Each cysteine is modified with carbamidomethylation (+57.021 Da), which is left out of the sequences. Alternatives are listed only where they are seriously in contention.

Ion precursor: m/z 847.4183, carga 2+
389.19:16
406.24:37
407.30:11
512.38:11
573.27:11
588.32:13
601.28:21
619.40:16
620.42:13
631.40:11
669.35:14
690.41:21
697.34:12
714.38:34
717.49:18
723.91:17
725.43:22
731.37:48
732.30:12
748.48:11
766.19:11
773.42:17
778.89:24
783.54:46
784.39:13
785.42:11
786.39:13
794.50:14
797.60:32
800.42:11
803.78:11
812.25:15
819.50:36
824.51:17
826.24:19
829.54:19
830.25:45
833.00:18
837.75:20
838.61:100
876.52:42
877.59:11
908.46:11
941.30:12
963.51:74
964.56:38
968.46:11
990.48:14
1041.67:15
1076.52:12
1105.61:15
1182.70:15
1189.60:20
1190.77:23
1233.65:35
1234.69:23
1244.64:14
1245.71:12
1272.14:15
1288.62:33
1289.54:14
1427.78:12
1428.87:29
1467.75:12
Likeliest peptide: FLNENLSGEANVTTGK
P(correct): 0.90
Theoretical neutral mass: 1692.8319 Da | Mass error: -5.8 ppm | Cleavages seen: 10 of 15 | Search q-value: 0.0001 | Protein: CTP synthase (pyrG, U1GHT5) | Location: 74-89 | Precursor neutral mass: 1692.822 Da
Matched peaks: y4 at 406.24 | y6 +NV at 619.40 | y7 +A at 690.41 | y8 +E at 819.50 | y9 +G at 876.52 | y10 +S at 963.51 | y11 +L at 1076.52 | y12 +N at 1190.77 | y14(2+) +NE at 717.49 | b6 at 731.37 | b11 at 1189.60 | b12 +V at 1288.62 | y4-NH3 at 389.19 | b5-NH3 at 601.28 | b6-NH3 at 714.38 | b7-H2O at 800.42 | precursor-H2O(2+) at 838.61 | y4 M+1 at 407.30 | b6 M+1 at 732.30 | y9 M+1 at 877.59 | y10 M+1 at 964.56 | b12 M+1 at 1289.54

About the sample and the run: In terms of species, the sample is from Cutibacterium granulosum DSM 20700. The sample was digested using trypsin. MS/MS on Orbitrap Fusion Lumos, fragmentation by CID. Fragment masses are of low resolution, good to about 0.5 m/z.